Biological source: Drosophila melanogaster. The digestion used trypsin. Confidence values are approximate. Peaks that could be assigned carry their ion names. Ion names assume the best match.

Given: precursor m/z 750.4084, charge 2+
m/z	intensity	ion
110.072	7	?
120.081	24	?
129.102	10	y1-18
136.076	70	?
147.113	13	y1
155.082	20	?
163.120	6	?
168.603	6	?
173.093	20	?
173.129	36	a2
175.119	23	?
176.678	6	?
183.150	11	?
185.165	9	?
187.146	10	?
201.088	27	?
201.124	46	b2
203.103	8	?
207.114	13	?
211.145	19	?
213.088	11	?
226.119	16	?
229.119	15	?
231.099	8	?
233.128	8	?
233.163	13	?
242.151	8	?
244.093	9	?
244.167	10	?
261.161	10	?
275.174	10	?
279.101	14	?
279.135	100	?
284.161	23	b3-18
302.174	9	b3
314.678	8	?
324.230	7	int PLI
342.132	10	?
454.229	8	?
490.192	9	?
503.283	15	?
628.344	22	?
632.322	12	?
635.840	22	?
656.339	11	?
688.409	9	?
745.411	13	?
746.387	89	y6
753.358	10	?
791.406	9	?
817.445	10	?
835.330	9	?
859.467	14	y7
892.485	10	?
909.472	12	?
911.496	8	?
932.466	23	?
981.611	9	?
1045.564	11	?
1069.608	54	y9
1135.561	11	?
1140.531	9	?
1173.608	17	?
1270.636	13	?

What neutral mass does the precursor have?
The m/z less the proton mass (1.00728), all multiplied by 2, is 1498.802 Da.

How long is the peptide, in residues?
It contains 13 residues.

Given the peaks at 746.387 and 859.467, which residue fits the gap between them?
The gap comes to 113.080. The residue that fits is leucine or isoleucine (L/I), residue mass 113.084.

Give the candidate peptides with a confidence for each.
SLTEPLIPTSQWK (0.99)

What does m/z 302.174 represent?
mz=302.174; ion=b3; description=the first 3 residues (SLT), charge 1+

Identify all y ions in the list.
y1, y6, y7 and y9.

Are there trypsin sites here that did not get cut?
None present.

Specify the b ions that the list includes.
b2 and b3.